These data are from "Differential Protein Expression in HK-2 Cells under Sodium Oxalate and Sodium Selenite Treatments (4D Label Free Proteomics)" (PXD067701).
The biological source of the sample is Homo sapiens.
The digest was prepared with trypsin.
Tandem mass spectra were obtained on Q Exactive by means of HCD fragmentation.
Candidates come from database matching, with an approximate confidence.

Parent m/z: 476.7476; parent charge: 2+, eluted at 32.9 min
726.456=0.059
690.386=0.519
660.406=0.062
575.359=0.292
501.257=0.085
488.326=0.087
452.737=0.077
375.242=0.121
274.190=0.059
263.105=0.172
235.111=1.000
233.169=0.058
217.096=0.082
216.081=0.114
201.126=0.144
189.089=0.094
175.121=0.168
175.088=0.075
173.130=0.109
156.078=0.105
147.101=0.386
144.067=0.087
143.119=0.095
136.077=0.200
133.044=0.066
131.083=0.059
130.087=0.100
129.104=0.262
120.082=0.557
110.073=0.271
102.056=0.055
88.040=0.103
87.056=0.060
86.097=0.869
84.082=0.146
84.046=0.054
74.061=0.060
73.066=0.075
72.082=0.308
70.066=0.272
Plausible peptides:
1. DFDSLTVR | confident, 99%
Formula: C41H65N11O15; Intensity explained: 60%; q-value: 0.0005; Protein's organism: Homo sapiens; Measured neutral mass: 951.481 Da; Order not fixed by the main ion series: D1-F2
Interpreted peaks: 175.121 y1, 274.190 y2, 375.242 y3, 488.326 y4, 575.359 y5, 690.386 y6, 263.105 b2, 88.040 a1, 235.111 a2, 173.130 internal SL-CO, 201.126 internal SL, 72.082 imm(V), 74.061 imm(T), 86.097 imm(L/I), 120.082 imm(F)